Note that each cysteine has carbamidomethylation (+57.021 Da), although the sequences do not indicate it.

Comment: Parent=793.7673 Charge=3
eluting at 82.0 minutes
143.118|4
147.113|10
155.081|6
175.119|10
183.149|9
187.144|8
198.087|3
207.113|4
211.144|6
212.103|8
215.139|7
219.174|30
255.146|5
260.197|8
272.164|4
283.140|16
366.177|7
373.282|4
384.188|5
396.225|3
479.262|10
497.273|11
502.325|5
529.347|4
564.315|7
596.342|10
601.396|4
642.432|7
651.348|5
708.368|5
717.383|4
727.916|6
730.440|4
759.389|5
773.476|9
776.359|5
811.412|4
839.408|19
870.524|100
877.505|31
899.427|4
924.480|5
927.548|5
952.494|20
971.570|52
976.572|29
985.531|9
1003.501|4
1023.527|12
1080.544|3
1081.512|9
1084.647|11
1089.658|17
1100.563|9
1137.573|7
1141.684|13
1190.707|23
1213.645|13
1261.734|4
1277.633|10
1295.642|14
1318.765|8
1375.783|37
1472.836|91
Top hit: TLADHLGMIAGGTGITPMLQLIR
Reliability: secure
Modified residues: none
Precursor error: -0.6 ppm
Share of listed intensity explained: 40%
Backbone bonds with an ion: 16 of 22
From protein: NADH-cytochrome b5 reductase 2 (CYB5R2, Q6BCY4)
Species: Homo sapiens
Order taken from the database: T1-L2, A3-L6, Q20-I22
Matched peaks: 870.524 y7 | 971.570 y8 | 952.494 b9 | 839.408 b8 | 1295.642 b14 | 1141.684 y10 | 1023.527 b10 | 1084.647 y9 | 175.119 y1 | 1277.633 b14-H2O | 773.476 y6 | 187.144 a2 | 642.432 y5 | 366.177 internal DHL | 1137.573 b12 | 215.139 b2 | 651.348 b6 | 708.368 b7 | 529.347 y4 | 811.412 a8 | 1080.544 b11
Probable co-eluting peptide: IPGGATLVFEVELLK [z=2] - 147.113 y1 | 211.144 b2 | 260.197 y2 | 373.282 y3 | 396.225 b5 | 497.273 b6 | 502.325 y4 | 601.396 y5 | 730.440 y6 | 877.505 y7 | 976.572 y8 | 985.531 b10 | 1089.658 y9 | 1190.707 y10 | 1213.645 b12 | 1261.734 y11 | 1318.765 y12 | 1375.783 y13 | 1472.836 y14

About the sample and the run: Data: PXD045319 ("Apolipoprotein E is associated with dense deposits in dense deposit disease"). Species sampled: Homo sapiens. Sample conditions: material: laser-microdissected glomeruli (FFPE kidney biopsy); clinical group: dense deposit disease. Protein cleavage by trypsin.